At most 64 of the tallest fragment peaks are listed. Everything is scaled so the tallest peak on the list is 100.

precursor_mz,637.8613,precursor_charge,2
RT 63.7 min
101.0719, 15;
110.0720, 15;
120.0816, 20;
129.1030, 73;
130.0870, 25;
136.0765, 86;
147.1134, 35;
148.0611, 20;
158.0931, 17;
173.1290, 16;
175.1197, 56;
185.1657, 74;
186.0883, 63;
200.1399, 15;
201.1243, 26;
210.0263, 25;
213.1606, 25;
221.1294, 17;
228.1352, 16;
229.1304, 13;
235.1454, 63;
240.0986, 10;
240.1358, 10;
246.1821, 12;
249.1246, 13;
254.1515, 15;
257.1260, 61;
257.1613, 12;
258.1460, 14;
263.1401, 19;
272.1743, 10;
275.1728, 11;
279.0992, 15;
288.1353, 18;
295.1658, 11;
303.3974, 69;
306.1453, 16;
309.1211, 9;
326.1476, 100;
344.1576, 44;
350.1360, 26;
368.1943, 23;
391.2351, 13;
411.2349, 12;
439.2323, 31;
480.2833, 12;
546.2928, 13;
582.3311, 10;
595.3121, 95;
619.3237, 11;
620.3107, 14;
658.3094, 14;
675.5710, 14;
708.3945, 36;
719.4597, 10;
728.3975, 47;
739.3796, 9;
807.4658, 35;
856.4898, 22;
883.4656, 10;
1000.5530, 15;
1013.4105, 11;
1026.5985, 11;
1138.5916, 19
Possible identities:
1. FTGLKPEQVQK - 99%
Formula: C58H95N15O17; Error: +3.9 ppm; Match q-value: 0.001; Precursor neutral mass: 1273.708 Da
Assigned peaks: y_1+ at 147.1134 | y_2+ at 275.1728 | y_6+ at 728.3975 | y_7+ at 856.4898 | y_9+ at 1026.5985 | b_2+ at 249.1246 | b_3+ at 306.1453 | b_9+ at 1000.5530 | y_1-H2O+ at 129.1030 | y_1-NH3+ at 130.0870 | y_2-H2O+ at 257.1613 | y_2-NH3+ at 258.1460 | b_3-H2O+ at 288.1353 | b_8-H2O+ at 883.4656 | a_2+ at 221.1294 | imm. Q at 101.0719 | imm. F at 120.0816

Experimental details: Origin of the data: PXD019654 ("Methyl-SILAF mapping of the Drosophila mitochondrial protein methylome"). The biological material was derived from Drosophila melanogaster. Protein cleavage by trypsin. For these spectra the fragmentation method was HCD.